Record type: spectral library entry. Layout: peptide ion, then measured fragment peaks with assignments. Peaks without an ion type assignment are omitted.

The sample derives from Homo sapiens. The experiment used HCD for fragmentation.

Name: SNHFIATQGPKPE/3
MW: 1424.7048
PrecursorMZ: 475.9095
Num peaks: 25
110.0719 4 imm. H
120.0810 8 imm. F
127.0867 7 internal GP-28
145.0975 4 internal AT-28
155.0815 16 internal GP
173.0923 6 internal AT
212.1026 6 internal TQ-18
226.1555 33 internal PK
227.1031 3 y2-18
230.1135 8 internal TQ
245.1136 68 y2
283.1771 34 internal GPK
339.1434 5 b3
373.2082 13 y3
470.2627 32 y4
486.2127 22 b4
527.2830 100 y5
571.3038 5 a5
599.2946 25 b5
637.3384 14 y6-18
638.3168 42 y6-17
655.3409 13 y6
670.3307 31 b6
753.3652 7 b7-18
756.3948 5 y7
Estimated confidence: 0.99

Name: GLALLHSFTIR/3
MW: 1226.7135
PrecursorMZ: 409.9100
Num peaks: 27
110.0715 26 imm. H
120.0806 6 imm. F
143.1177 100 a2
157.1334 20 internal LA-28
171.1127 23 b2
175.1190 10 y1
185.1281 18 internal LA
223.1543 7 internal LH-28
225.0975 5 internal HS
242.1493 3 b3
251.1501 13 internal LH
288.2025 2 y2
371.7028 24 y6-18^2
380.7079 59 y6^2
389.2498 4 y3
428.2446 8 y7-18^2
435.2706 5 internal ALLH
437.2507 24 y7^2
493.7908 13 y8^2
520.3069 5 y9-18^2
529.3110 34 y9^2
536.3170 13 y4
605.3398 2 y5-18
623.3500 69 y5
742.3964 2 y6-18
760.4074 47 y6
873.4899 17 y7
Estimated confidence: 0.99

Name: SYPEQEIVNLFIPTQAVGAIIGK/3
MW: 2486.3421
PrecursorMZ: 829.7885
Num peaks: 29
171.1125 6 internal AV
199.1076 7 internal PT
200.1384 6 internal NL-28
204.1336 16 y2
213.1588 5 internal IV
214.1174 5 internal VN
223.1064 31 a2
228.1339 7 internal NL
251.1023 8 b2
309.1549 5 internal PTQ-18
317.2177 9 y3
327.1654 7 internal PTQ
341.2169 7 internal VGAI
355.1610 7 internal PEQ
398.2022 7 internal PTQA
484.2037 14 internal PEQE
527.8153 34 y11^2
558.3589 24 y6
597.2850 19 internal PEQEI
657.4257 8 y7
716.2891 8 b6-18
728.4695 16 y8
856.5248 9 y9
957.5693 9 y10
1054.6238 100 y11
1060.4910 22 b9
1155.5586 9 b10-18
1167.7153 8 y12
1173.5708 19 b10
Estimated confidence: 0.99